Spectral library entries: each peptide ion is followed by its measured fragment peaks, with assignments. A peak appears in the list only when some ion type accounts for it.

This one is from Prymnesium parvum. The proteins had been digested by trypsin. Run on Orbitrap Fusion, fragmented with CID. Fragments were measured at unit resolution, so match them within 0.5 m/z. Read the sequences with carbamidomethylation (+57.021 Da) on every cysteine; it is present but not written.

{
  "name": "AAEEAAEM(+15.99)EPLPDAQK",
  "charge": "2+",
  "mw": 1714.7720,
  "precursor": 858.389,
  "x": [558.31, 1158.45, 768.44, 948.36, 897.45, 1044.58, 819.36, 559.30, 769.44, 849.64, 346.19, 543.23, 1244.56, 540.31, 672.31, 898.54, 1370.59, 1569.60, 1315.62, 1173.66, 1570.71, 1140.46, 801.40],
  "height": [100, 45, 39, 31, 26, 19, 18, 17, 13, 10, 10, 10, 9, 8, 7, 7, 7, 7, 6, 5, 5, 5, 4],
  "annotation": ["y(5)", "b(11)", "y(7)", "b(9)", "y(8)", "y(9)", "b(8)", "y(5) 13C", "y(7) 13C", "precursor-18^2", "y(3)", "b(6)", "y(11)", "y(5)-18", "b(7)", "y(8) 13C", "b(13)", "b(15)", "y(12)", "y(10)", "b(15) 13C", "b(11)-18", "b(8)-18"]
}
Confidence in the match: very high

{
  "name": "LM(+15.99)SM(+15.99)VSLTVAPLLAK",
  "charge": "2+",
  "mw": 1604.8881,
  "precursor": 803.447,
  "x": [612.47, 1012.69, 541.41, 812.59, 1345.81, 1013.64, 1346.84, 794.94, 594.25, 925.67, 711.54, 813.51, 976.47, 994.53, 1047.56, 613.42, 1065.52, 776.36, 576.28, 542.42, 1111.62, 495.15, 673.40, 995.55, 261.11, 712.49, 926.70],
  "height": [100, 99, 88, 66, 66, 50, 50, 49, 34, 32, 31, 28, 25, 22, 22, 21, 20, 19, 19, 18, 17, 15, 15, 14, 13, 12, 12],
  "annotation": ["y(6)", "y(10)", "y(5)", "y(8)", "y(13)", "y(10) 13C", "y(13) 13C", "precursor-18^2", "b(5)", "y(9)", "y(7)", "y(8) 13C", "b(9)-18", "b(9)", "b(10)-18", "y(6) 13C", "b(10)", "b(7)-18", "b(5)-18", "y(5) 13C", "y(11)", "b(4)", "y(13)^2", "b(9) 13C", "b(2)", "y(7) 13C", "y(9) 13C"]
}
Confidence in the match: very high

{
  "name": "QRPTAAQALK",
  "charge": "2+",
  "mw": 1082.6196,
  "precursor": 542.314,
  "x": [533.28, 937.52, 824.51, 799.49, 412.87, 285.19, 753.42, 469.21, 260.24, 625.38, 377.20, 331.27, 955.47, 268.12, 920.54, 478.19, 442.30, 807.47],
  "height": [100, 43, 43, 30, 22, 20, 16, 10, 10, 10, 10, 10, 9, 8, 8, 7, 5, 5],
  "annotation": ["precursor-18^2", "b(9)", "b(8)", "y(8)", "b(8)^2", "b(2)", "b(7)", "b(9)^2 or y(9)-18^2", "y(2)", "b(6)", "b(7)^2", "y(3)", "y(9)", "b(2)-17", "b(9)-17", "y(9)^2", "y(4)-17", "b(8)-17"]
}
Confidence in the match: very high

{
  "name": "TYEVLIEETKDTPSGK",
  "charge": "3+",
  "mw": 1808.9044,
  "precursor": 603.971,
  "x": [773.42, 237.18, 265.14, 708.84, 659.37, 394.16, 594.83, 493.28, 546.26, 854.89, 764.42, 586.24, 481.76, 593.87, 388.25, 588.34, 719.42],
  "height": [100, 46, 27, 26, 18, 11, 10, 7, 5, 4, 4, 4, 3, 3, 3, 2, 2],
  "annotation": ["y(14)^2", "a(2)", "b(2)", "y(13)^2", "y(12)^2", "b(3)", "b(10)-18^2", "b(4)", "y(10)^2", "y(15)^2", "y(14)-18^2", "y(6)-18", "y(9)^2", "y(11)-18^2", "y(4)", "b(5)-18", "b(6)"]
}
Confidence in the match: very high

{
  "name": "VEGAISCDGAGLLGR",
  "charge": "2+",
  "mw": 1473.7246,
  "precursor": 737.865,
  "x": [1005.47, 728.89, 1118.58, 345.30, 918.57, 643.29, 515.38, 470.27, 623.92, 1243.68, 442.19, 1130.55, 329.15, 557.28, 758.39, 688.30, 901.34, 232.07, 832.30, 1246.56, 258.05],
  "height": [100, 38, 31, 25, 23, 23, 22, 20, 19, 13, 13, 12, 12, 12, 11, 10, 9, 9, 8, 8, 7],
  "annotation": ["y(10)", "precursor-18^2", "y(11)", "y(3)", "y(9)", "y(7)", "y(5)", "b(5)", "y(13)^2", "b(13)", "a(5)", "b(12)", "a(4)", "b(6)", "y(8)", "y(14)^2", "y(9)-17", "y(2)", "b(8)", "y(13)", "a(3)"]
}
Confidence in the match: very high